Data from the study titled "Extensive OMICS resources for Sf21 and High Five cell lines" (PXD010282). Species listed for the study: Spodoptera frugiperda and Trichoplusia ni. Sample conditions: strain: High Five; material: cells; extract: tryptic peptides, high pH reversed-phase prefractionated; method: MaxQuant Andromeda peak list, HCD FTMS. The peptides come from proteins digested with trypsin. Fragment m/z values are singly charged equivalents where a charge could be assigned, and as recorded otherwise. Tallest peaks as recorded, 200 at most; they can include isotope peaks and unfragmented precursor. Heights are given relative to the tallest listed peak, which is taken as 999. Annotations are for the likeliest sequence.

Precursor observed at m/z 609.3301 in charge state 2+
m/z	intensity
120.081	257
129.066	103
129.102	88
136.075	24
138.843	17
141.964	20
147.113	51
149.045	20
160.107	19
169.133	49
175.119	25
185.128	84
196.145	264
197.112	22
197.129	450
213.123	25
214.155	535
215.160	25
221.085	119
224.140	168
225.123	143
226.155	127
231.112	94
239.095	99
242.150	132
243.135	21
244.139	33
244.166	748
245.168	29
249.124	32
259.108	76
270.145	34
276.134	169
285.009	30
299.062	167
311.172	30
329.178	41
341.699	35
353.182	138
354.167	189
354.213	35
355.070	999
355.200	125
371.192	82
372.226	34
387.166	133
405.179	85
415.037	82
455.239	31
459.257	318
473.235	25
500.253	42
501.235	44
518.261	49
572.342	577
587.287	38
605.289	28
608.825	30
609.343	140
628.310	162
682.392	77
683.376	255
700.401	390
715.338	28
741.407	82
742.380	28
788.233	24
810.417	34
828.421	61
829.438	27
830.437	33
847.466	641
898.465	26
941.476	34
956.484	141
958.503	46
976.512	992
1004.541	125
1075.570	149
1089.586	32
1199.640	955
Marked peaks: 147.113: y1 | 244.166: y2 | 372.226: y3 | 459.257: y4 | 572.342: y5 | 700.401: y6 | 847.466: y7 | 976.512: y8 | 1089.586: y9 | 242.150: b2 | 371.192: b3 | 518.261: b4 | 129.102: y1-H2O | 226.155: y2-H2O | 354.213: y3-H2O | 355.200: y3-NH3 | 682.392: y6-H2O | 683.376: y6-NH3 | 341.699: y6-H2O²⁺ | 830.437: y7-NH3 | 958.503: y8-H2O | 224.140: b2-H2O | 225.123: b2-NH3 | 353.182: b3-H2O | 354.167: b3-NH3 | 500.253: b4-H2O | 501.235: b4-NH3 | 628.310: b5-H2O | 742.380: b6-NH3 | 828.421: b7-H2O | 956.484: b8-H2O | 214.155: a2 | 243.135: int. IE | 276.134: int. FQ | 387.166: int. EFQ-H2O | 405.179: int. EFQ | 120.081: imm F | 215.160: a2 isotope | 245.168: y2 isotope
Interpretation: QIEFQLSQPK (0.99)
Mods: none
Monoisotopic mass: 1216.6452 Da
Mass error: +0.4 ppm
Matched intensity: 60%
Cleavages seen: 9 of 9
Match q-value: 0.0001